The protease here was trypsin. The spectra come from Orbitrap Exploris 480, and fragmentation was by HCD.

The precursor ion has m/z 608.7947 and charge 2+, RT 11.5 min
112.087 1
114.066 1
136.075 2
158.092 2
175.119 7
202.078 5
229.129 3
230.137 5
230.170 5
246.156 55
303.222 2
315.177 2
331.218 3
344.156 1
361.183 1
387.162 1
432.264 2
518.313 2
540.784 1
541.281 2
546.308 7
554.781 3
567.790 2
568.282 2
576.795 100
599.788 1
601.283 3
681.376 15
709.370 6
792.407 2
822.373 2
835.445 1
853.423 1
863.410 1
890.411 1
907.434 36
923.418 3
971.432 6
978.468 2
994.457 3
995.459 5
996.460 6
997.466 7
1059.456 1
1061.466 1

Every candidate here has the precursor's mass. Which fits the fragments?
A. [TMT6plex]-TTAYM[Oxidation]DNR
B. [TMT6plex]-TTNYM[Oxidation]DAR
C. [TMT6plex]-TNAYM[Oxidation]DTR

B fits best. Matched b and y ions: 3 for A, 8 for B and 2 for C.

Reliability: 0.99
Peak identities: y1 at 175.119, y2 at 246.156, y3 at 361.183, b1 at 331.218, b2 at 432.264, b3 at 546.308, b4 at 709.370, b6 at 971.432, y1-NH3 at 158.092, y2-NH3 at 229.129, y3-NH3 at 344.156, y7-CH4SO at 822.373, b5-CH4SO at 792.407, b6-CH4SO at 907.434, b7-CH4SO at 978.468, a1 at 303.222, a3 at 518.313, a4 at 681.376, prec-CH4SO(2+) at 576.795, prec-H2O(2+) at 599.788, immonium R-NH3 at 112.087, immonium Y at 136.075, cleaved tag at 230.170